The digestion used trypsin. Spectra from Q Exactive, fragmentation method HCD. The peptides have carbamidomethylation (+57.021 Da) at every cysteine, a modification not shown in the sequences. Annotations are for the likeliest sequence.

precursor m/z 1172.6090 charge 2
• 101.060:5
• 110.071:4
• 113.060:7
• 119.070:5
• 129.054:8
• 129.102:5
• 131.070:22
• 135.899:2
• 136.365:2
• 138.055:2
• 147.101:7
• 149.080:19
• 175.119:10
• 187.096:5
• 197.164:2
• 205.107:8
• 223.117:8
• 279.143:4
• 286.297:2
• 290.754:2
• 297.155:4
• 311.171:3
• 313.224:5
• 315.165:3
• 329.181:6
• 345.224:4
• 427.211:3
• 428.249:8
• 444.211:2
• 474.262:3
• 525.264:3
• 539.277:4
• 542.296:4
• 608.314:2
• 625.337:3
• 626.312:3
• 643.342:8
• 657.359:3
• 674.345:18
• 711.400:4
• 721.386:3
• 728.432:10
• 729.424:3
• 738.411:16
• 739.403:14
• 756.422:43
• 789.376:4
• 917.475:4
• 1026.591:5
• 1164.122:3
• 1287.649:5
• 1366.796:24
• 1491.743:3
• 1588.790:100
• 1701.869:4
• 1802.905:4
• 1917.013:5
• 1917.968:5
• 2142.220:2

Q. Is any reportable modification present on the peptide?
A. Nope.

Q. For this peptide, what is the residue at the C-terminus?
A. Arginine [R].

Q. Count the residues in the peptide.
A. The peptide has 22 residues.

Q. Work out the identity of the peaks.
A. 175.119: y1 | 297.155: int. VNT-H2O | 311.171: b3-H2O | 315.165: int. VNT | 329.181: b3 | 345.224: y3 | 428.249: b4 | 444.211: int. EVNT | 474.262: y4 | 525.264: b5-NH3 | 542.296: b5 | 625.337: b6-H2O | 626.312: b6-NH3 | 643.342: b6 | 674.345: y6 | 728.432: a7 | 738.411: b7-H2O | 739.403: b7-NH3 | 756.422: b7 | 789.376: y7 | 917.475: y8 | 1287.649: y12 | 1491.743: y14 | 1588.790: y15 | 1701.869: y16 | 1802.905: y17

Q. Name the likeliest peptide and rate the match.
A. {"KAEVNTIPGFDGVVKDAEEAVR": 0.99}

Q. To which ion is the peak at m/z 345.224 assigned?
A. mz=345.224; ion=y3; description=the last 3 residues (AVR), charge 1+

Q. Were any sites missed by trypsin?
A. The number of missed sites is 2: after K1 and K15.